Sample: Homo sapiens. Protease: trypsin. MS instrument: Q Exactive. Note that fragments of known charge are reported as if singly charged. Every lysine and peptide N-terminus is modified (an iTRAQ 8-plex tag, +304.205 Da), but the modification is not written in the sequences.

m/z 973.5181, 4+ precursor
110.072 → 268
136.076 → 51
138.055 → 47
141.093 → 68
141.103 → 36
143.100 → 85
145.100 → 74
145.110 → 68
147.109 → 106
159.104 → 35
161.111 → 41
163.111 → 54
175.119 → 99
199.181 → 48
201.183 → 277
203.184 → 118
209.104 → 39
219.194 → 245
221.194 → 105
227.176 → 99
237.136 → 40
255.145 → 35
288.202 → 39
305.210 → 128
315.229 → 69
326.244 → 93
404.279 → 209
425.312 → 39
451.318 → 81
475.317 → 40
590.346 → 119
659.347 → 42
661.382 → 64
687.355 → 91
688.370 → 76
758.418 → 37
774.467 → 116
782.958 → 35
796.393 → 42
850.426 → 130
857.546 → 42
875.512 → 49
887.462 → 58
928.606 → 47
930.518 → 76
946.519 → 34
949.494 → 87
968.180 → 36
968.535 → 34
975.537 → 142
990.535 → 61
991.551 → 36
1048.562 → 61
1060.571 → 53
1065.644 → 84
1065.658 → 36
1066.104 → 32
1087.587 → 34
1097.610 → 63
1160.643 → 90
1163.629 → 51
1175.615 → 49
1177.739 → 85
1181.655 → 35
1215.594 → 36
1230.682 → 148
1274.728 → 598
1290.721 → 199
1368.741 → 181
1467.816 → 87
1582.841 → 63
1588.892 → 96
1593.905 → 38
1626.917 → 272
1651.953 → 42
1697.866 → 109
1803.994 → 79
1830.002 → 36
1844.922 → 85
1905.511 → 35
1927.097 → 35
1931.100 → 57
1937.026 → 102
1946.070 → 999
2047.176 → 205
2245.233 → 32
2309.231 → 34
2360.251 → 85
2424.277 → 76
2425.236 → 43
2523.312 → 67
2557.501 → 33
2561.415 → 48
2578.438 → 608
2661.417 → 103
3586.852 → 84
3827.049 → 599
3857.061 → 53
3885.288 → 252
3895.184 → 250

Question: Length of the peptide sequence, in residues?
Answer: The peptide has 31 residues.

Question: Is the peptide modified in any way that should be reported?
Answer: Yes, it has deamidation on N7 and oxidation on M15.

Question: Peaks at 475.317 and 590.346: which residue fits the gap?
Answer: The difference is 115.029, which corresponds to aspartate (D), residue mass 115.027.

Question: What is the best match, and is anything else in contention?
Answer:
1. VADALTN[+0.9840]AVAHVDDM[+15.9949]PNALSALSDLHAHKLR 98%

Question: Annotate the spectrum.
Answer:
- 175.119: y1+
- 288.202: y2+
- 928.606: y5+
- 1065.658: y6+
- 782.958: y11++
- 1651.953: y12+
- 2047.176: y16+
- 1097.610: y17++
- 2309.231: y18+
- 2424.277: y19+
- 2523.312: y20+
- 887.462: y21+++
- 404.279: b1+
- 475.317: b2+
- 590.346: b3+
- 661.382: b4+
- 774.467: b5+
- 875.512: b6+
- 990.535: b7+
- 1160.643: b9+
- 1368.741: b11+
- 1467.816: b12+
- 1582.841: b13+
- 1697.866: b14+
- 1844.922: b15+
- 2245.233: y18-CH4SO+
- 2360.251: y19-CH4SO+
- 3586.852: b29-NH3+
- 110.072: immonium H
- 305.210: cleaved tag

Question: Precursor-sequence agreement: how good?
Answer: Using the theoretical m/z of 973.5215, one obtains an error of -3.5 ppm.

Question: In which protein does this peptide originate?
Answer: Hemoglobin subunit alpha (HBA1, P69905), residues 63 to 93.

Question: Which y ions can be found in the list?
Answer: y1, y2, y5, y6, y11, y12, y16, y17, y18, y19, y20 and y21.